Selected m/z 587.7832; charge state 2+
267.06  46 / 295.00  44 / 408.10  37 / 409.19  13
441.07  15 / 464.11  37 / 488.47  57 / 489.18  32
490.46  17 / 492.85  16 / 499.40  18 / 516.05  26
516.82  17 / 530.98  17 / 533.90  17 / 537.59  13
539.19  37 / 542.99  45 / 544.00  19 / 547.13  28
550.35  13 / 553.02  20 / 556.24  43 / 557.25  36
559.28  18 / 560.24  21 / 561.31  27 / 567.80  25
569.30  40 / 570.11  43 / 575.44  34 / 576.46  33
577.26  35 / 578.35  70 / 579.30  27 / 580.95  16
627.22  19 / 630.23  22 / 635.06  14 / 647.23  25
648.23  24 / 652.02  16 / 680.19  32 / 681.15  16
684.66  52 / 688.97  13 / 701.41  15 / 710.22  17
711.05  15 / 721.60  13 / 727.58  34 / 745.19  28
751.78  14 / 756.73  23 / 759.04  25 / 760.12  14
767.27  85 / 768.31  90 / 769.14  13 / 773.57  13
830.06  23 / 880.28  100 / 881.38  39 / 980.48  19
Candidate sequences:
1) MYLSCLTTSR | 0.99
Modified residues: none
Formula: C49H83N13O16S2
Error: -0.3 ppm
Intensity explained: 27%
Bond coverage: 5 of 9
Observed mass: 1173.552 Da
Residues the ladder does not order: M1-Y2, T7-R10
Peak identities: 267.06 (a2), 295.00 (b2), 408.10 (b3), 409.19 (b3 isotope), 464.11 (y4), 560.24 (y5-17), 577.26 (y5), 680.19 (y6), 681.15 (y6 isotope), 767.27 (y7), 880.28 (y8), 881.38 (y8 isotope)

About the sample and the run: The enzyme used for digestion was trypsin. How were the ions fragmented? By CID. Low-resolution MS/MS; allow 0.5 m/z on fragment masses.